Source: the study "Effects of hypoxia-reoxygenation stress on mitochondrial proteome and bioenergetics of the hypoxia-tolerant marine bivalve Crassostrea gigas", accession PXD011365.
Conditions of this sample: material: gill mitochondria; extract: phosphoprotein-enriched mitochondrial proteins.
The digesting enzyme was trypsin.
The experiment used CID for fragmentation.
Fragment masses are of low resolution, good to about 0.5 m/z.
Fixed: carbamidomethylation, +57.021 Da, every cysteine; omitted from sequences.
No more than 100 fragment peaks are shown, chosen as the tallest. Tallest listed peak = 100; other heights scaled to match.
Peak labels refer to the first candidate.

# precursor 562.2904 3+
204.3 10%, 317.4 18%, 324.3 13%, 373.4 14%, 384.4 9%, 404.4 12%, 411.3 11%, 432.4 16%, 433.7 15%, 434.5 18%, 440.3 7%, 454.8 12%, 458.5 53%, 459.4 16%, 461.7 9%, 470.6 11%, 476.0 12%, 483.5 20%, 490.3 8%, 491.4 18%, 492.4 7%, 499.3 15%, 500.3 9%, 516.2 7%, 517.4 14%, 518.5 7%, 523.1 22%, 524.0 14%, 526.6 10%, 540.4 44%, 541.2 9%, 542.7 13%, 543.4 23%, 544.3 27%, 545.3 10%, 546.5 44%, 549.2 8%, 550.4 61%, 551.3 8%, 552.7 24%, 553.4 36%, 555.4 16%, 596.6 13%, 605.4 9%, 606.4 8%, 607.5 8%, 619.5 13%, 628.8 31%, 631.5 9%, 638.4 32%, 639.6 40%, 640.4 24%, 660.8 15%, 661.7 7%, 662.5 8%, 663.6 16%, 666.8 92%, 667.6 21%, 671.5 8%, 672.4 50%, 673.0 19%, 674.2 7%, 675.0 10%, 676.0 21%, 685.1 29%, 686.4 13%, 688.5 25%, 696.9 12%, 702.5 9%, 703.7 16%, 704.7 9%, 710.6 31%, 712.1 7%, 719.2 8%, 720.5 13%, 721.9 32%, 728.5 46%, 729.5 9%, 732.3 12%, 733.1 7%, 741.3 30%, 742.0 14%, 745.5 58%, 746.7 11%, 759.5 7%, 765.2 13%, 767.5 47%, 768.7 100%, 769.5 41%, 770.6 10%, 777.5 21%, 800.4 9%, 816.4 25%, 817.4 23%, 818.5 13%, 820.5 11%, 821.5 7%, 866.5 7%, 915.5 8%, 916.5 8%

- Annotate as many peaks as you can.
  y2+ at 204.3; y5+ at 517.4; y6+ at 631.5; y7+ at 688.5; y8+ at 745.5; y8++ at 373.4; y9++ at 454.8; y10++ at 483.5; y12++ at 555.4; y14++ at 672.4; y15++ at 721.9; b7+ at 720.5; b8+ at 777.5; b14++ at 685.1; b15++ at 741.3; b10-H2O++ at 490.3; b10++ or y5-H2O+ at 499.3; y13++ or b13++ at 628.8; y8+ M+1 at 746.7

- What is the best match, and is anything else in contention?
  EIVSFGSGYGGNSLLGK, 0.99

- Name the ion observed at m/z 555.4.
  The ion y12++ accounts for m/z 555.4: the last 12 residues (GSGYGGNSLLGK), charge 2+.

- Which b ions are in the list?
  b7, b8, b14 and b15.

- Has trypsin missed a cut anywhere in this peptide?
  Count: 0.